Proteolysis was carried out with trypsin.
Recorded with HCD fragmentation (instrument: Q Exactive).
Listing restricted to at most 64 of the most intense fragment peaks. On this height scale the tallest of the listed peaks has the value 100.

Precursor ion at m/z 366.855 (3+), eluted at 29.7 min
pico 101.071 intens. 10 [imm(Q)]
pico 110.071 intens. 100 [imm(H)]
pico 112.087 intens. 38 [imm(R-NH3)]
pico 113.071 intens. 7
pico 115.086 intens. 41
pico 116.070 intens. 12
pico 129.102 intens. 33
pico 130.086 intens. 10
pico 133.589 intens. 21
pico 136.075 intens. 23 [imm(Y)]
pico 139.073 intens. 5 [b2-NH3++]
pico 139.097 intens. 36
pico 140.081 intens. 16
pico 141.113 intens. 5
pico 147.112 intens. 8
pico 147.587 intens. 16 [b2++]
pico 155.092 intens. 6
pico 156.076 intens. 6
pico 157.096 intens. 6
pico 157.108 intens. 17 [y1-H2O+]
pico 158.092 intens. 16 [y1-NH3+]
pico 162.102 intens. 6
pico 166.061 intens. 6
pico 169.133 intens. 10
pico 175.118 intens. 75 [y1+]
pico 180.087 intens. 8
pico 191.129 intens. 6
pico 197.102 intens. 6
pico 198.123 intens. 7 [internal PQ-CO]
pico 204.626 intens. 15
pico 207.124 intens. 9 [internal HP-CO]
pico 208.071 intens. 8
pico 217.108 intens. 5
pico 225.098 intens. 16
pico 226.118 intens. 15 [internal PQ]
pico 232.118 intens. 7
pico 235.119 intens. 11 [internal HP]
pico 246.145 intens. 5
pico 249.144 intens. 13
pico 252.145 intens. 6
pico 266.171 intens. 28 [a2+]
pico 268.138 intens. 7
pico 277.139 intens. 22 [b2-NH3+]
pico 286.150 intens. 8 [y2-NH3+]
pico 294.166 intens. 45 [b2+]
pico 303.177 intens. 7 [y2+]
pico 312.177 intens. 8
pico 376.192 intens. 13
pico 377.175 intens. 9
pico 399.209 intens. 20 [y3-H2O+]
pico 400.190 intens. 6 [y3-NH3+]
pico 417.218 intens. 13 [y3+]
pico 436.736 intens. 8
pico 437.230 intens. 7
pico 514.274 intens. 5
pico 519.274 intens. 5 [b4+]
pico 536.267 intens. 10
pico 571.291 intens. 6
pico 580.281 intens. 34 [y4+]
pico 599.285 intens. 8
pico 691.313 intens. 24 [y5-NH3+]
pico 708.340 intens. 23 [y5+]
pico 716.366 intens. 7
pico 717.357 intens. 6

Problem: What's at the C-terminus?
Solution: R = arginine.

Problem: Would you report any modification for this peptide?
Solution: No, there is none to report.

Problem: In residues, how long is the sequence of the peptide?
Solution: Residue count: 8.

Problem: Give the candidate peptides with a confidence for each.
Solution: {"RHPQYNQR": "99%"}

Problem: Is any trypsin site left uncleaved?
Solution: 1 missed: after R1.